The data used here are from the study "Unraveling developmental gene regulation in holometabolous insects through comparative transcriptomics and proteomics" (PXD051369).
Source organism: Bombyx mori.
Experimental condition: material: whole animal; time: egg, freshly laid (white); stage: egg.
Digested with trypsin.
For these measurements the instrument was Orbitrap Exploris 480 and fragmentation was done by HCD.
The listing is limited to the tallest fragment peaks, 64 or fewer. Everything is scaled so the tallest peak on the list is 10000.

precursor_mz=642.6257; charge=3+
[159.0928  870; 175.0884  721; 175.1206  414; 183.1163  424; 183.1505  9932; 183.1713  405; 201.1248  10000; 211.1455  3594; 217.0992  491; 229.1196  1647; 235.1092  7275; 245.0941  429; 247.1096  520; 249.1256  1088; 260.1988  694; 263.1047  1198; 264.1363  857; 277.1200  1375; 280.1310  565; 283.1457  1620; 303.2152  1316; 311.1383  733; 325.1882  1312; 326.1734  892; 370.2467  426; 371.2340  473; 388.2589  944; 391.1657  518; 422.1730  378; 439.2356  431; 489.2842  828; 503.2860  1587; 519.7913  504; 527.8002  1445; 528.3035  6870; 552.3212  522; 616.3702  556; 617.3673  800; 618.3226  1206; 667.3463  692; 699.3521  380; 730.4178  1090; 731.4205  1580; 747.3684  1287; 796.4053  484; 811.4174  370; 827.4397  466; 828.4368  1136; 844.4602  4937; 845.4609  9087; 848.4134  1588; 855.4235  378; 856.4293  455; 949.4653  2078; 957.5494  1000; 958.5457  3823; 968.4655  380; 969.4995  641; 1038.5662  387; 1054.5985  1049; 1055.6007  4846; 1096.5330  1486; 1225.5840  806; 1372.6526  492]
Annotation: 303.2152 (y2 +RK), 489.2842 (y4 +AD), 618.3226 (y5 +E), 747.3684 (y6 +E), 848.4134 (y7 +T), 949.4653 (y8 +T), 1096.5330 (y9 +F), 1225.5840 (y10 +E), 1372.6526 (y11 +F), 263.1047 (b2 +DF), 391.1657 (b3 +Q), 245.0941 (b2-H2O), 235.1092 (a2)
First choice: DFQYFEFTTEEADRK
Assignment confidence: very high
Molecular formula: C87H120N20O30; Calculated mass: 1924.8479 Da; Error: +3.8 ppm; Bond coverage: 11 of 14; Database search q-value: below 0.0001; Source protein: Apolipophorins (A0A8R2AKU9); Taxon: Bombyx mori; Observed mass: 1924.855 Da